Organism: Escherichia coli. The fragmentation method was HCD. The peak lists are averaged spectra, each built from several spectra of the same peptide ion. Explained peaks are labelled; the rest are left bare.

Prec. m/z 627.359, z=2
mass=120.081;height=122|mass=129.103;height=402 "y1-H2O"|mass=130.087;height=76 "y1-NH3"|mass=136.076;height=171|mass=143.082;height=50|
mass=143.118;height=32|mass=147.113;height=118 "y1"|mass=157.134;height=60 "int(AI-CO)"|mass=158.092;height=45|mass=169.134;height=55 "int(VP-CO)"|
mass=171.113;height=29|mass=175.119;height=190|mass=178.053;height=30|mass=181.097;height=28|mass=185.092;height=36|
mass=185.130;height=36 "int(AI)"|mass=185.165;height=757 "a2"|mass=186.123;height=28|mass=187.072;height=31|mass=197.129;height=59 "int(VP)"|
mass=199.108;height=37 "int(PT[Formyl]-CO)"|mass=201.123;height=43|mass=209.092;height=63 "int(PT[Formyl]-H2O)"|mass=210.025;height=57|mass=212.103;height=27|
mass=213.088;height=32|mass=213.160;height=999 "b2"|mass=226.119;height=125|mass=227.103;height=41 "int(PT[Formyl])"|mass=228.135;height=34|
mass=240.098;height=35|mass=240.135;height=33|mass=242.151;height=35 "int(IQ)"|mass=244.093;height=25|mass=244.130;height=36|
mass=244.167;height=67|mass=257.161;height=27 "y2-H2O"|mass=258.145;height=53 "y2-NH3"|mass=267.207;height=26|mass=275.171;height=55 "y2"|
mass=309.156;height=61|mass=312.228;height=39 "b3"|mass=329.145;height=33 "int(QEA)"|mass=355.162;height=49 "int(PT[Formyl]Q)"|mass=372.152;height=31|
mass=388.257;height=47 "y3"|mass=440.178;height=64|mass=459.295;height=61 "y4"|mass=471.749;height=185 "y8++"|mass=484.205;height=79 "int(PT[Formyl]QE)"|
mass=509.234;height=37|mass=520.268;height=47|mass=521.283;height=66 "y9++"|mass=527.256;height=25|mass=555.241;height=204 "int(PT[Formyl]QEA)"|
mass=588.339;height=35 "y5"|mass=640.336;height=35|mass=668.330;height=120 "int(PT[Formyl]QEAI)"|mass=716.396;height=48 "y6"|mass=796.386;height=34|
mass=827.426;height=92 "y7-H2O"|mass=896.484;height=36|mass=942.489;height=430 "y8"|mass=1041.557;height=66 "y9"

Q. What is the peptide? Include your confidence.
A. {"VLVPT[Formyl]QEAIQK": "99%"}

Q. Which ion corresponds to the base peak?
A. mz=213.160; ion=b2; description=the first 2 residues (VL), charge 1+

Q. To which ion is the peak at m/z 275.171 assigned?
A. The peak at m/z 275.171 belongs to y2, i.e. the last 2 residues (QK), charge 1+.